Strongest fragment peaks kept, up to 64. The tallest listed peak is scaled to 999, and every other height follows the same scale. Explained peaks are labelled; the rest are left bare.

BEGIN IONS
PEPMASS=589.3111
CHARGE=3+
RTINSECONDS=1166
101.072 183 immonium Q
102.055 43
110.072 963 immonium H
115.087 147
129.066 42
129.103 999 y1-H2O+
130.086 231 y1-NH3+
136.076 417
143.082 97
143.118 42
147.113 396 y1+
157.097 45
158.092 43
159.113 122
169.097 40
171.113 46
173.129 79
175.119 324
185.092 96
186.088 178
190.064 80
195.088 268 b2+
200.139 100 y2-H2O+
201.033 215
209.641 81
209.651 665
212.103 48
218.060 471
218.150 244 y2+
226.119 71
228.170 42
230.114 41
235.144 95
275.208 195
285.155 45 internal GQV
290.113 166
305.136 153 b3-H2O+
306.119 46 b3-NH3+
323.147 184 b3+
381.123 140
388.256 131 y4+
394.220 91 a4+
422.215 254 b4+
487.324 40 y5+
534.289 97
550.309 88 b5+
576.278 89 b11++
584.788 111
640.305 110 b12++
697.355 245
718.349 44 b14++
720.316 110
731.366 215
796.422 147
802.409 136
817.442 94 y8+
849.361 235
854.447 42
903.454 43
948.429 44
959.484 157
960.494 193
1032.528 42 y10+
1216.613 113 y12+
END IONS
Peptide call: HGQVKPSTNSDQVGLAK - secure
Mods: none
Molecular formula: C74H124N24O26
Calculated mass: 1764.9119 Da
Backbone bonds with an ion: 12 of 16
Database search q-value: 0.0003
Neutral mass: 1764.911 Da
Order taken from the database: H1-G2, P6-S7, T8-N9, S10-D11

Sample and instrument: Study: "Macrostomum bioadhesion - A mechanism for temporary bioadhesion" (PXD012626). The biological source of the sample is Macrostomum lignano. Recorded for this sample: strain: DV1; material: tail tissue; extract: deglycosylated. For digestion, trypsin was used. Measured on Q Exactive (HCD).